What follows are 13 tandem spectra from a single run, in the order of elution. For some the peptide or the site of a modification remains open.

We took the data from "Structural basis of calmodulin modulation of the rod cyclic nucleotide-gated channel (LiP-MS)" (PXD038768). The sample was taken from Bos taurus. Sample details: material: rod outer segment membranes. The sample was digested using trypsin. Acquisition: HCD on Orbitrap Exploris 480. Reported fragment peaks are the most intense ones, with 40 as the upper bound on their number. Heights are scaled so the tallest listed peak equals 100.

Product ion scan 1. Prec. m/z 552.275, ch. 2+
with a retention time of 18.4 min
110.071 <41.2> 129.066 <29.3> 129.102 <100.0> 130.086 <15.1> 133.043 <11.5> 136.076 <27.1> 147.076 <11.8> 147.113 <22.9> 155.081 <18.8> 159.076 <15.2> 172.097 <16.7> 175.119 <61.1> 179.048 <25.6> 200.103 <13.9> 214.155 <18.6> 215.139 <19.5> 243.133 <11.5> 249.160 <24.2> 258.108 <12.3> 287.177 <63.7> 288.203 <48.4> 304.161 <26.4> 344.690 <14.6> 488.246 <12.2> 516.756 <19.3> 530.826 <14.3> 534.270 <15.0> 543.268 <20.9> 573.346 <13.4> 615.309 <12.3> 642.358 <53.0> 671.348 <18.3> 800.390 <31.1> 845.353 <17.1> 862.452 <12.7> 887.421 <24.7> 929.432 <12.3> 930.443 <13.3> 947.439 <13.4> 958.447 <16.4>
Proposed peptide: AGASEDIRER
Match confidence: high
Fragment matches: 175.12 -> y1, 800.39 -> b8, 129.07 -> b2, 304.16 -> y2, 887.42 -> y7-NH3, 543.27 -> precursor-H2O++, 516.76 -> y9++, 671.35 -> y5-NH3, 344.69 -> y5++, 200.10 -> b3, 573.35 -> y4, 930.44 -> b9 iso1, 929.43 -> b9, 488.25 -> y8++

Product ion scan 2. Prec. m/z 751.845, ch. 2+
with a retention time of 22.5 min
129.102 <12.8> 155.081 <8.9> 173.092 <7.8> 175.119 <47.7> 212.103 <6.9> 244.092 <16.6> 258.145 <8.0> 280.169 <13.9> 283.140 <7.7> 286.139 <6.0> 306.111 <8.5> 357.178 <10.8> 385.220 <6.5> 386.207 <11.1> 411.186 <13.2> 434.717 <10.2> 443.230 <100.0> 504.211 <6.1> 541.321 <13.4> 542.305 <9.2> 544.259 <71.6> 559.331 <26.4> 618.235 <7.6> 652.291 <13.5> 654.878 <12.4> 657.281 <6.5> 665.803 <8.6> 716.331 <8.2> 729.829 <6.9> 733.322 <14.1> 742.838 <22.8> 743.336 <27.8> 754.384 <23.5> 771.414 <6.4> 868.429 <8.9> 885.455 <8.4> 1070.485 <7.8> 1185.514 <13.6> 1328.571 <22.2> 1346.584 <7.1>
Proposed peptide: ATQDSDNPDLRDR
Match confidence: high
Fragment matches: 443.23 -> y7++, 544.26 -> y9++, 175.12 -> y1, 743.34 -> precursor-NH3++, 559.33 -> y4, 754.38 -> y6-NH3, 742.84 -> precursor-H2O++, 1328.57 -> b12, 244.09 -> internal QD, 1185.51 -> y10-NH3, 541.32 -> y4-H2O, 386.21 -> y6++, 434.72 -> y7-NH3++, 542.31 -> y4-NH3, 868.43 -> y7-NH3, 155.08 -> b2-H2O, 665.80 -> y11++, 885.46 -> y7, 716.33 -> y12++, 173.09 -> b2, 1070.49 -> y9-NH3, 283.14 -> b3-H2O, 618.24 -> b6, 212.10 -> internal NP, 385.22 -> internal DLR, 771.41 -> y6

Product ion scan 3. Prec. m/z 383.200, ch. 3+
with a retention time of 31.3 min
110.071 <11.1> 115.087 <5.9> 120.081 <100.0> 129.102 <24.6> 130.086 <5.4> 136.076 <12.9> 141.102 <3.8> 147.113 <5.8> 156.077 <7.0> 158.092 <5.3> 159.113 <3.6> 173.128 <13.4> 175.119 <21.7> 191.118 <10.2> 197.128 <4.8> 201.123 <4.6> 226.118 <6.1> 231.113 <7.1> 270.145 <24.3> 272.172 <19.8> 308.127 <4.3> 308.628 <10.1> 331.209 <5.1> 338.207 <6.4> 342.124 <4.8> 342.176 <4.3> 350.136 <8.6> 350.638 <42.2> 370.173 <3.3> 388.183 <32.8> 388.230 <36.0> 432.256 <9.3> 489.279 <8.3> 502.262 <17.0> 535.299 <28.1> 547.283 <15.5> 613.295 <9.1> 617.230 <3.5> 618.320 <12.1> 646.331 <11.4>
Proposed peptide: KSGDPQFGGVR
Match confidence: high
Fragment matches: 120.08 -> F immonium, 388.23 -> y4, 388.18 -> b4, 535.30 -> y5, 175.12 -> y1, 646.33 -> y6-NH3, 613.30 -> b6, 226.12 -> internal PQ, 158.09 -> y1-NH3, 331.21 -> y3, 370.17 -> b4-H2O

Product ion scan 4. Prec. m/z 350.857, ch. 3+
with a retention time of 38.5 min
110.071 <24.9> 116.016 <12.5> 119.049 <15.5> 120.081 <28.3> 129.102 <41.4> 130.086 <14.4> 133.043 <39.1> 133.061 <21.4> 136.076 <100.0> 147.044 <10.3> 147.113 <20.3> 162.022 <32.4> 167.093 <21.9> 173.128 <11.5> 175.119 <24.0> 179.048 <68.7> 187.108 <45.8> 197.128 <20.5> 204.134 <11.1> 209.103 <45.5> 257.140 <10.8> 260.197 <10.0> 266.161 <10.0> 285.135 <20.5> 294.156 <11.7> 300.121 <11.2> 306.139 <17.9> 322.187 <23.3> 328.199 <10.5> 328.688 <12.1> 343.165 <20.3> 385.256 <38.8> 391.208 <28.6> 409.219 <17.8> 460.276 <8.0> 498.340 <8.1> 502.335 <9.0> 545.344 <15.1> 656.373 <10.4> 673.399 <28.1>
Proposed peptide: YDVQELRK
Match confidence: medium
Fragment matches: 136.08 -> Y immonium, 129.10 -> y1-H2O, 673.40 -> y5, 147.11 -> y1, 545.34 -> y4, 130.09 -> y1-NH3, 328.69 -> y5-NH3++, 328.20 -> y5-H2O++, 656.37 -> y5-NH3

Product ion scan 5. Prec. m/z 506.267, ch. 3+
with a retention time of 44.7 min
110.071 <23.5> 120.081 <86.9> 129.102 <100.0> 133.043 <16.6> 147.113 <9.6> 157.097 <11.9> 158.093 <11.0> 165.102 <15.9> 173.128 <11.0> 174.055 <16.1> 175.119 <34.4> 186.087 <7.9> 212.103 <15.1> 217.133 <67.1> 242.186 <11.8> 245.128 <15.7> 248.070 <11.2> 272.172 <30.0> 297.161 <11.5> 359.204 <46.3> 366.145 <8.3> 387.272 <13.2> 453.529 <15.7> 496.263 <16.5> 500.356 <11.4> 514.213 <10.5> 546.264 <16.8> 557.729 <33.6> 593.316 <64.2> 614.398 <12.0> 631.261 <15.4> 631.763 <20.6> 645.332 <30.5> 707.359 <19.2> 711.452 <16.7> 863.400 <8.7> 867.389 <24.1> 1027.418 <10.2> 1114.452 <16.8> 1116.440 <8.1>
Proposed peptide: VTHHDSEPNLLVR
Match confidence: fairly high
Fragment matches: 175.12 -> y1, 110.07 -> H immonium, 711.45 -> y6, 387.27 -> y3, 614.40 -> y5, 500.36 -> y4, 173.13 -> a2, 158.09 -> y1-NH3

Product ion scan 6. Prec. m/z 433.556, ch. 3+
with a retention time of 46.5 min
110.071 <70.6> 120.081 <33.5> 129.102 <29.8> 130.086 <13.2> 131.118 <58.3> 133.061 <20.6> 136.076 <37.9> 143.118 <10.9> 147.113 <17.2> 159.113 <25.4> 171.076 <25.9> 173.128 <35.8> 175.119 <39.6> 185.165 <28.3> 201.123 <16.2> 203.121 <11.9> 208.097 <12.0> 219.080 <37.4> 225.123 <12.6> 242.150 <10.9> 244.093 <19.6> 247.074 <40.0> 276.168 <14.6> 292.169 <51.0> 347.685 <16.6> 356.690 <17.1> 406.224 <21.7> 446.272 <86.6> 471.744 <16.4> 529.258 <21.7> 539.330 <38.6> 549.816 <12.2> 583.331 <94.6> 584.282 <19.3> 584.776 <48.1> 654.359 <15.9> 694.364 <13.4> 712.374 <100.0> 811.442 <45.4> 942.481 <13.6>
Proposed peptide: LQDMVEHGITR
Match confidence: high
Fragment matches: 712.37 -> y6, 583.33 -> y5, 446.27 -> y4, 110.07 -> H immonium, 292.17 -> y5++, 584.78 -> y10-NH3++, 811.44 -> y7, 247.07 -> internal DM, 175.12 -> y1, 219.08 -> internal DM-CO, 406.22 -> y7++, 529.26 -> y9++, 244.09 -> internal QD, 584.28 -> y10-H2O++, 356.69 -> y6++, 347.69 -> y6-H2O++, 471.74 -> y8++, 276.17 -> y2, 942.48 -> y8, 694.36 -> y6-H2O, 225.12 -> b2-NH3, 242.15 -> b2

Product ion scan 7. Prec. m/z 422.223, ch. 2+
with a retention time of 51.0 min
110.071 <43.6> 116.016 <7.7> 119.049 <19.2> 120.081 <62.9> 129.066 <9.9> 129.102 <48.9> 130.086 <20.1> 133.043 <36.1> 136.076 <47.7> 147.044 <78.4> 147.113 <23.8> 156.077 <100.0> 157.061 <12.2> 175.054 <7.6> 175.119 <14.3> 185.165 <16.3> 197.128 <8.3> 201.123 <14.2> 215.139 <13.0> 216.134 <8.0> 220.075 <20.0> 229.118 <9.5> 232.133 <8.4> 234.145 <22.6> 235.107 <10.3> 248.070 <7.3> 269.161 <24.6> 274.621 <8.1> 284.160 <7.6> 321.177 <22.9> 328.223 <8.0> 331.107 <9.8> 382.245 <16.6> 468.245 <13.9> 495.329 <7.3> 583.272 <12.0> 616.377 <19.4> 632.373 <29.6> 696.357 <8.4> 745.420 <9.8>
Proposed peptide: C[Carbamidomethyl]STILLH
Match confidence: high
Fragment matches: 156.08 -> y1, 110.07 -> H immonium, 133.04 -> a1, 269.16 -> y2, 220.08 -> a2, 382.25 -> y3, 331.11 -> b3-H2O, 328.22 -> internal TIL, 495.33 -> y4, 248.07 -> b2

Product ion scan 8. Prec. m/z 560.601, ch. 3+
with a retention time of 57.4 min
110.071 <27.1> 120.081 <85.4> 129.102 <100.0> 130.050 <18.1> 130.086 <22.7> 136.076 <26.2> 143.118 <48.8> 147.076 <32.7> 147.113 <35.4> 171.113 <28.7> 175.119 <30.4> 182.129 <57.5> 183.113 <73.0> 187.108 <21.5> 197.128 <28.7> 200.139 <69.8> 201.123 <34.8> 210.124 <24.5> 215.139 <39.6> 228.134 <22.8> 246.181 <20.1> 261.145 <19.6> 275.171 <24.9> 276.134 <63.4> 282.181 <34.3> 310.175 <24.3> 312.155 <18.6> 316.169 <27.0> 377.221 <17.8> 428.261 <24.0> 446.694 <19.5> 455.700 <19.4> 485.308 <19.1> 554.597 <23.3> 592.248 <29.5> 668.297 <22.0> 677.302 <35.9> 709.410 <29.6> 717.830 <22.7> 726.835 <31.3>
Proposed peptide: QVVAVTGDGTNDGPALK, carrying a calcium ion in place of two protons (+37.947 Da) at an undetermined site
Match confidence: low
Fragment matches: 129.10 -> y1-H2O, 200.14 -> a2, 677.30 -> y14++, 147.11 -> y1, 282.18 -> internal PAL, 726.84 -> y15++, 592.25 -> y12++, 210.12 -> b2-H2O, 310.18 -> b3-NH3, 554.60 -> precursor-H2O+++, 228.13 -> b2, 130.09 -> y1-NH3, 717.83 -> y15-H2O++, 668.30 -> y14-H2O++, 446.69 -> y9-H2O++, 455.70 -> y9++, 485.31 -> y5

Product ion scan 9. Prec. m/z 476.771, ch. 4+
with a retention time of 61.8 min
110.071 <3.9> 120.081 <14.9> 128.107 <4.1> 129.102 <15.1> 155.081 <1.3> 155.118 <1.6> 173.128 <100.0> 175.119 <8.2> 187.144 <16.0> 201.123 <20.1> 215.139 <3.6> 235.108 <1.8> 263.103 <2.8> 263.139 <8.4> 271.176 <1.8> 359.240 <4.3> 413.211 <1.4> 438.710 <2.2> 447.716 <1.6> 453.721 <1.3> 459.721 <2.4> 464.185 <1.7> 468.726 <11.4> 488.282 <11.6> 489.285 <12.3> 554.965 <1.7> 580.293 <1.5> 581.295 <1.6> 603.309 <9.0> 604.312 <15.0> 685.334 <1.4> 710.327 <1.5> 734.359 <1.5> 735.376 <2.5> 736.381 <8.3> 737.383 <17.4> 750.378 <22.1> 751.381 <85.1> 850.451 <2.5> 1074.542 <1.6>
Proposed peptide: LKPGVVHVIDIDRGEEK
Match confidence: very low
Fragment matches: 129.10 -> y1-H2O, 110.07 -> H immonium, 554.97 -> y15+++, 1074.54 -> y9

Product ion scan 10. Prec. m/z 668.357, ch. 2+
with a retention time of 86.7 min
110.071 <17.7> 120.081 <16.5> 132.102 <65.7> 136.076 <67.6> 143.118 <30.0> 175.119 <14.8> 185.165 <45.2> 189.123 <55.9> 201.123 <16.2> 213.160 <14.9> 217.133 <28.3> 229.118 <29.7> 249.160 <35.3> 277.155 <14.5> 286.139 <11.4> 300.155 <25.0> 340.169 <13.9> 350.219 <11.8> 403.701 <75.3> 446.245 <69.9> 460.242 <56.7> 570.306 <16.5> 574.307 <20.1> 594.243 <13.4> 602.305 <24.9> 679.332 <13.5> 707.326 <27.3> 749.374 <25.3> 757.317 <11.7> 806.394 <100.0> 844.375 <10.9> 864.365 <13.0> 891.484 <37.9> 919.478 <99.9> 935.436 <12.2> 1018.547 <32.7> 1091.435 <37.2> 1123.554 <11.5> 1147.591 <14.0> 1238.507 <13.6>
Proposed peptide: VIHDHFGIVEGL
Match confidence: high
Fragment matches: 806.39 -> b7, 919.48 -> b8, 403.70 -> b7++, 132.10 -> y1, 460.24 -> b8++, 189.12 -> y2, 185.17 -> a2, 891.48 -> a8, 1018.55 -> b9, 229.12 -> internal VE, 749.37 -> b6, 300.16 -> y3-H2O, 602.31 -> b5, 574.31 -> a5, 110.07 -> H immonium, 120.08 -> F immonium, 201.12 -> internal VE-CO, 213.16 -> b2, 1147.59 -> b10, 350.22 -> b3, 1123.55 -> y10, 286.14 -> internal VEG

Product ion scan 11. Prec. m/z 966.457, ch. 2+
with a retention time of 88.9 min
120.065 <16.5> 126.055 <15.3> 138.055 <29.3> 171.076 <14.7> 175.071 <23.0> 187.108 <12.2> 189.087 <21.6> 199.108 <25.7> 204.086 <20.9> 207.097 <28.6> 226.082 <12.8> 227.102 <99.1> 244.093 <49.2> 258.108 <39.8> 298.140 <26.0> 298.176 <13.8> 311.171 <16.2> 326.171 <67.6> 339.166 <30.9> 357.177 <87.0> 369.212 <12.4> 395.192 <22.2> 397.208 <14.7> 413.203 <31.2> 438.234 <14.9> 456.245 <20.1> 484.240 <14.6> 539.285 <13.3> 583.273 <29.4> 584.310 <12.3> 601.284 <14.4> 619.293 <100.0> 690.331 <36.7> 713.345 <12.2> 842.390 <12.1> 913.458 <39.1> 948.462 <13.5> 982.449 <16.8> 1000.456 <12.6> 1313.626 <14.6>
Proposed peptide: ENLVGAEEASLEAPEVSST
Match confidence: high
Fragment matches: 619.29 -> y6, 227.10 -> internal PE, 357.18 -> b3, 326.17 -> internal PEV, 244.09 -> b2, 258.11 -> internal GAE, 690.33 -> y7, 413.20 -> internal PEVS, 339.17 -> b3-H2O, 207.10 -> y2, 298.14 -> internal EAP, 199.11 -> internal PE-CO, 175.07 -> internal SS, 189.09 -> y2-H2O, 456.25 -> b4, 982.45 -> b10-H2O, 120.07 -> y1, 438.23 -> b4-H2O, 397.21 -> internal APEV, 1313.63 -> b13, 601.28 -> y6-H2O, 226.08 -> b2-H2O, 1000.46 -> b10, 584.31 -> b6, 187.11 -> internal VS, 713.35 -> b7, 842.39 -> b8

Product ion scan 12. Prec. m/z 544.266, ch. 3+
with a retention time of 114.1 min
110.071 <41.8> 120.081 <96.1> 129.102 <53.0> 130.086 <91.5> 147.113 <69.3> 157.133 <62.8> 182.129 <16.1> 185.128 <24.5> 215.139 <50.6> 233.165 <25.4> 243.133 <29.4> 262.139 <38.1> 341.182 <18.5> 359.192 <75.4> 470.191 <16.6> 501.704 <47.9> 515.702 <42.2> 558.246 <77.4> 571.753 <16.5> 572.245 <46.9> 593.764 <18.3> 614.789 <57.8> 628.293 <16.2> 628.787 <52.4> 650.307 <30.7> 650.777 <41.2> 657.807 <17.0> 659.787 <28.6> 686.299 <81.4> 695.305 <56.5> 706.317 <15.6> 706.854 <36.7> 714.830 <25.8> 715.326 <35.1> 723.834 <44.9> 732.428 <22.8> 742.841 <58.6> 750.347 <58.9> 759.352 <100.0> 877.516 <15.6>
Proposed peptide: LANQYLEC[Carbamidomethyl]LILDK + a calcium ion in place of two protons (+37.947 Da) (site open)
Match confidence: low
Fragment matches: 759.35 -> y12++, 130.09 -> y1-NH3, 147.11 -> y1, 157.13 -> a2, 750.35 -> y12-H2O++, 129.10 -> y1-H2O, 723.83 -> y11++, 262.14 -> y2, 715.33 -> y11-NH3++, 714.83 -> y11-H2O++, 185.13 -> b2, 657.81 -> y10-H2O++

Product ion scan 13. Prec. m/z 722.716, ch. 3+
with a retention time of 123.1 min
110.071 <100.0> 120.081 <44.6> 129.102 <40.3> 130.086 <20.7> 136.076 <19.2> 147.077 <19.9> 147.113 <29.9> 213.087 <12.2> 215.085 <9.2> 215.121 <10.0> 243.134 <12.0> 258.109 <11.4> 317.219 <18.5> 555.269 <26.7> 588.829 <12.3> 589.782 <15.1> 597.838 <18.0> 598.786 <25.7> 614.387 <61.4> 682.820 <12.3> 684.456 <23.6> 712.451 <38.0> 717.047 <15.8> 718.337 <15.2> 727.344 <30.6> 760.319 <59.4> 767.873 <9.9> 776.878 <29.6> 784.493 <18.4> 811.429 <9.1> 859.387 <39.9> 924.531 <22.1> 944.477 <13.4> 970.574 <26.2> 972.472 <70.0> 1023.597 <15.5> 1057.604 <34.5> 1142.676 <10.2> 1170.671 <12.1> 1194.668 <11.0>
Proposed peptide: M[Oxidation]LVSSED[Dehydrated]VLHSWAVPSLGLK
Match confidence: very low
Next best: M[Oxidation]LVSSE[Dehydrated]DVLHSWAVPSLGLK (very low); M[Oxidation]LVS[Dehydrated]SEDVLHSWAVPSLGLK (very low); M[Oxidation]LVSS[Dehydrated]EDVLHSWAVPSLGLK (very low)
The site of the modification is ambiguous.
Fragment matches, taking the likeliest candidate: 110.07 -> H immonium, 972.47 -> b9, 614.39 -> y6, 760.32 -> b7, 129.10 -> y1-H2O, 859.39 -> b8, 1057.60 -> y10, 727.34 -> b13++, 147.11 -> y1, 776.88 -> b14++, 555.27 -> b10++, 970.57 -> y9, 598.79 -> b11++, 130.09 -> y1-NH3, 317.22 -> y3, 784.49 -> y8, 597.84 -> y11++, 718.34 -> b13-H2O++, 589.78 -> b11-H2O++, 944.48 -> a9, 682.82 -> b12-H2O++, 588.83 -> y11-H2O++, 1194.67 -> y11, 767.87 -> b14-H2O++